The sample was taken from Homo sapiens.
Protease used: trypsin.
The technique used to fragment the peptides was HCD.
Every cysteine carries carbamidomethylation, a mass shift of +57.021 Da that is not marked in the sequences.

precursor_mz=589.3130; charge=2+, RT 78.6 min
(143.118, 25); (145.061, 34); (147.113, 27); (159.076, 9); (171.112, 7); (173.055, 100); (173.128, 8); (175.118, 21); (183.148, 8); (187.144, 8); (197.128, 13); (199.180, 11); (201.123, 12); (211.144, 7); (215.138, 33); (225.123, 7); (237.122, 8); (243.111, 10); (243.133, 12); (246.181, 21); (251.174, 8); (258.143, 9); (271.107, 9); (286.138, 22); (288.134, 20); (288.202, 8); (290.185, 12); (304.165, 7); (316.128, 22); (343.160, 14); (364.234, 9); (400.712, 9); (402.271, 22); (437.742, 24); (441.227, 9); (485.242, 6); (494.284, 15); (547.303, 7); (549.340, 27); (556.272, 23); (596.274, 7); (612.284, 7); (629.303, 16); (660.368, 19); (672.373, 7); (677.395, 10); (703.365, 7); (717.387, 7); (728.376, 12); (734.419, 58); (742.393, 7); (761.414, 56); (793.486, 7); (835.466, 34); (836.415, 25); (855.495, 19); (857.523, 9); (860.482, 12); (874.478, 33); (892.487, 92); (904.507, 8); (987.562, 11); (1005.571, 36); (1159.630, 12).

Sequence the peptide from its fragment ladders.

The precursor ion (m/z 589.3130, charge 2+) has a neutral mass of 1176.611 Da.

From the C-terminus, the y series, with water plus one proton (19.018) as its origin:
y1 147.113: +128.095 = K
y2 246.181: +99.068 = V
y? 402.271: +156.090 = perhaps R, or G + V (order unknown)
y? 549.340: +147.069 = F
y? 677.395: +128.055 = Q
y? 734.419: +57.024 = G
y? 835.466: +101.047 = T
y? 892.487: +57.021 = G
y? 1005.571: +113.084 = L/I
From the final y ion to the full peptide (MH+): 172.05 = perhaps D + G (order unknown)

Starting from a proton (1.007), the b series reads from the N-terminus:
b? 173.055: +172.048 = perhaps D + G (order unknown)
b? 286.138: +113.083 = L/I
b? 343.160: +57.022 = G

Together the steps give {172.048}LGTGQF{156.090}VK, with each open stretch written as its mass. Each L may be isoleucine.

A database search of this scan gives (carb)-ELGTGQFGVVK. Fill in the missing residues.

The gap of 172.048 is (carb)-E, calculated 172.048.
The gap of 156.090 is GV, calculated 156.090.
Its calculated mass is 1176.614 Da, and the precursor gives 1176.611.

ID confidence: 99%
Fragment annotation: y(1) at 147.113 | y(2) at 246.181 | y(4) at 402.271 | y(5) at 549.340 | y(6) at 677.395 | y(7) at 734.419 | y(8) at 835.466 | y(9) at 892.487 | y(10) at 1005.571 | b(1) at 173.055 | b(2) at 286.138 | b(3) at 343.160 | y(6)-17 at 660.368 | y(7)-17 at 717.387 | y(9)-18 at 874.478 | y(9)-18^2+ at 437.742 | y(10)-18 at 987.562 | y(10)-18^2+ at 494.284 | a(1) at 145.061 | a(2) at 258.143 | internal-LG-28 at 143.118 | internal-GT at 159.076 | internal-LG at 171.112 | internal-FGV at 304.165